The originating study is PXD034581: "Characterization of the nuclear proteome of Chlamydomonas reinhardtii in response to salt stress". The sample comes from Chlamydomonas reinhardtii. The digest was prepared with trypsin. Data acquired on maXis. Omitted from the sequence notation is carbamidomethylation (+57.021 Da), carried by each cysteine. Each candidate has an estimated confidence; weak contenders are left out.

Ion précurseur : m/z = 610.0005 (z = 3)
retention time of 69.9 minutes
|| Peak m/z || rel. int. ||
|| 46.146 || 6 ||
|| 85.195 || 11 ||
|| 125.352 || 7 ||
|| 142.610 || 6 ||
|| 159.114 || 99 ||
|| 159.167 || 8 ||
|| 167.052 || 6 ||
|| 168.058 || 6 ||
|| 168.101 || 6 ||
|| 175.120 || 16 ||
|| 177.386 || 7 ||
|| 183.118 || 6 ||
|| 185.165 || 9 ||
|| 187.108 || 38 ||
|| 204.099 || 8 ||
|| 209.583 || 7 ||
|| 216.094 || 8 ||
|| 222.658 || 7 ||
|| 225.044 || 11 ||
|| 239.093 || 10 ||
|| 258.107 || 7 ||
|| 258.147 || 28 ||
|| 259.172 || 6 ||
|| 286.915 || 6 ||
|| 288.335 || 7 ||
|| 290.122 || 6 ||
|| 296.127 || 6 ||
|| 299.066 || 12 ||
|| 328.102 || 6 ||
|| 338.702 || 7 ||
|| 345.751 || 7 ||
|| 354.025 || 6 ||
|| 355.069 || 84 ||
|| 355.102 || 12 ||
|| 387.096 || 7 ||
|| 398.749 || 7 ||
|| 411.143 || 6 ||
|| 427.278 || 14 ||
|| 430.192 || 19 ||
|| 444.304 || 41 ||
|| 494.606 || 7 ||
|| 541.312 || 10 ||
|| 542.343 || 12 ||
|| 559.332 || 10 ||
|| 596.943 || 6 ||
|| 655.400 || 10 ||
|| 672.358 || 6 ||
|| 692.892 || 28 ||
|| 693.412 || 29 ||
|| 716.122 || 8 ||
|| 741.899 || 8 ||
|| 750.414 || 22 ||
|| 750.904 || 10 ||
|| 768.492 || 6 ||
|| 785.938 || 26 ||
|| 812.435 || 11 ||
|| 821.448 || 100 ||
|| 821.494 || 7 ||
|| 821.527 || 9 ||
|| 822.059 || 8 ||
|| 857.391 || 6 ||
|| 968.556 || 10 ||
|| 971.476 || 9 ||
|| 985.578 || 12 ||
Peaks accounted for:
821.45,y(15)^2
159.11,a(2)
444.30,y(3)
187.11,b(2)
258.15,b(3)
692.89,y(12)^2
785.94,y(14)^2
750.41,y(13)^2
175.12,y(1)
427.28,y(3)-NH3
985.58,y(8)
812.44,y(15)-H2O^2
541.31,y(4)-H2O
968.56,y(8)-NH3
655.40,y(5)-NH3
559.33,y(4)
741.90,y(13)-NH3^2
258.11,internal AAD
222.66,y(3)^2
Proposed sequence: SVAADTAQVEALIDRLR
Conf.: 99%
Modified residues: none | Precursor mass error: -2.9 ppm | Backbone bonds with an ion: 8 of 16 | Source protein: Uncharacterized protein (CHLRE_10g461350v5, A0A2K3DBW7) | Organism: Chlamydomonas reinhardtii | Measured neutral mass: 1826.980 Da | Order not fixed by the main ion series: S1-V2, T6-V9, E10-I13, R15-L16